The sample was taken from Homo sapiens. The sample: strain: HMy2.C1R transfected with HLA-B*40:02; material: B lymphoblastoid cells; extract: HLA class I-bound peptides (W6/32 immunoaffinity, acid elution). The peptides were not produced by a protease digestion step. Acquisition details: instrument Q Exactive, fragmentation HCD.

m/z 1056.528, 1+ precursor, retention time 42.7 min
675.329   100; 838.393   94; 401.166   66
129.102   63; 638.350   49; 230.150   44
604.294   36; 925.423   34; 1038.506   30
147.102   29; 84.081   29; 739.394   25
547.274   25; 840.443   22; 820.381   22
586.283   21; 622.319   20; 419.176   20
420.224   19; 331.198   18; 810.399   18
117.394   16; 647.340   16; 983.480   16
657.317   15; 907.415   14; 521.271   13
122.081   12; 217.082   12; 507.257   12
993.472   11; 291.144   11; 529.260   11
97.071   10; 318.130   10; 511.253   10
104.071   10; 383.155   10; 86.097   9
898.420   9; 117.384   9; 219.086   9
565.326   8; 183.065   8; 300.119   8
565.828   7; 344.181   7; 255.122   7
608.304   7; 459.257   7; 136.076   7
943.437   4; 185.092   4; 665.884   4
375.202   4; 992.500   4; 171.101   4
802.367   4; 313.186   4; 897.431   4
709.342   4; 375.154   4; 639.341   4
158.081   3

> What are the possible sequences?
SETTKGAYSL
Certainty: fairly high, 90%

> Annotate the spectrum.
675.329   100 [b7]; 838.393   94 [b8]; 401.166   66 [?]
129.102   63 [?]; 638.350   49 [y6]; 230.150   44 [int(TK)]
604.294   36 [b6]; 925.423   34 [b9]; 1038.506   30 [precursor-18]
147.102   29 [?]; 84.081   29 [imm K-17]; 739.394   25 [y7]
547.274   25 [b5]; 840.443   22 [y8]; 820.381   22 [b8-18]
586.283   21 [b6-18]; 622.319   20 [?]; 419.176   20 [b4]
420.224   19 [int(KGAY)]; 331.198   18 [int(TTK)]; 810.399   18 [a8]
117.394   16 [?]; 647.340   16 [a7]; 983.480   16 [?]
657.317   15 [b7-18]; 907.415   14 [b9-18]; 521.271   13 [?]
122.081   12 [?]; 217.082   12 [b2]; 507.257   12 [?]
993.472   11 [?]; 291.144   11 [?]; 529.260   11 [b5-18]
97.071   10 [?]; 318.130   10 [b3]; 511.253   10 [?]
104.071   10 [?]; 383.155   10 [?]; 86.097   9 [imm L/I]
898.420   9 [?]; 117.384   9 [?]; 219.086   9 [?]
565.326   8 [?]; 183.065   8 [?]; 300.119   8 [?]
565.828   7 [?]; 344.181   7 [?]; 255.122   7 [?]
608.304   7 [?]; 459.257   7 [?]; 136.076   7 [imm Y]
943.437   4 [?]; 185.092   4 [?]; 665.884   4 [?]
375.202   4 [?]; 992.500   4 [?]; 171.101   4 [?]
802.367   4 [?]; 313.186   4 [int(TTK-18)]; 897.431   4 [a9]
709.342   4 [?]; 375.154   4 [?]; 639.341   4 [?]
158.081   3 [?]

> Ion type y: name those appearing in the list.
y6, y7 and y8.

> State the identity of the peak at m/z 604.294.
The m/z 604.294 peak is b6, meaning the first 6 residues (SETTKG), charge 1+.

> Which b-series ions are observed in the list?
b2, b3, b4, b5, b6, b7, b8 and b9.

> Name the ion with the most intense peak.
m/z 675.329 is assigned as b7, that is, the first 7 residues (SETTKGA), charge 1+.